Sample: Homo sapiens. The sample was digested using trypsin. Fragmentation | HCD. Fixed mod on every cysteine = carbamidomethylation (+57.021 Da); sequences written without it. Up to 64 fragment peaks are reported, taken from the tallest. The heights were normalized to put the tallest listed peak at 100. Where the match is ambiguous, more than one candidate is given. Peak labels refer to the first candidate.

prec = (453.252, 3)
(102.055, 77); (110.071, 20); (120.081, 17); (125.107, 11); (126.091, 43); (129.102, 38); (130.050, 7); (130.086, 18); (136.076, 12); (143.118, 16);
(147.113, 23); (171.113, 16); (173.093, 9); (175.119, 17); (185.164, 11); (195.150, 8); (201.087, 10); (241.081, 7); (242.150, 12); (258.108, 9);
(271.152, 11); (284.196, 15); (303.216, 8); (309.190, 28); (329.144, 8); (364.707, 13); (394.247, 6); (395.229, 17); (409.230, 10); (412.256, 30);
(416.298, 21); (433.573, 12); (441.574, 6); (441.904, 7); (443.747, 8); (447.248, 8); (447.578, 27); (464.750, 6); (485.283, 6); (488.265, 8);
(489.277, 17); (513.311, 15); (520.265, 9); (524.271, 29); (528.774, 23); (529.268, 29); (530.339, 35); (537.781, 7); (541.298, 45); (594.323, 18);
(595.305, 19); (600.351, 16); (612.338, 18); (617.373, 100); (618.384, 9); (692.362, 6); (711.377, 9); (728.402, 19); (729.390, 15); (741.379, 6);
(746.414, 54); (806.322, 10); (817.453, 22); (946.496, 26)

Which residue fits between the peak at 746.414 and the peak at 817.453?
Spacing 71.039 -> alanine (A), residue mass 71.037.

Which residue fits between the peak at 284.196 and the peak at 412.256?
The spacing comes out at 128.060. That corresponds to glutamine (Q), residue mass 128.059.

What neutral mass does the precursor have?
Using (m/z − 1.00728) × 3, the mass is 1356.734 Da.

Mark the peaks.
immonium E = 102.055, y1-H2O = 129.102, y1-NH3 = 130.086, a1 = 143.118, y1 = 147.113, b1 = 171.113, int EA-CO = 173.093, int EA = 201.087, int LQ = 242.150, int QE = 258.108, b4++ = 271.152, b2 = 284.196, y2 = 303.216, y5++ = 309.190, int QEA = 329.144, y6-H2O++ = 364.707, b3-H2O = 394.247, b3-NH3 = 395.229, y7++ = 409.230, b3 = 412.256, y3 = 416.298, precursor-H2O+++ = 447.248, precursor-NH3+++ = 447.578, y8-H2O++ = 464.750, y4-NH3 = 513.311, b4-NH3 = 524.271, y9-H2O++ = 528.774, y9-NH3++ = 529.268, y4 = 530.339, y9++ = 537.781, b4 = 541.298, y10++ = 594.323, b5-NH3 = 595.305, y5-NH3 = 600.351, b5 = 612.338, y5 = 617.373, y6-H2O = 728.402, y6-NH3 = 729.390, b6 = 741.379, y6 = 746.414, y7 = 817.453, y8 = 946.496

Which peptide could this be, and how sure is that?
[Acetyl]-KLQEAESNLRK 99%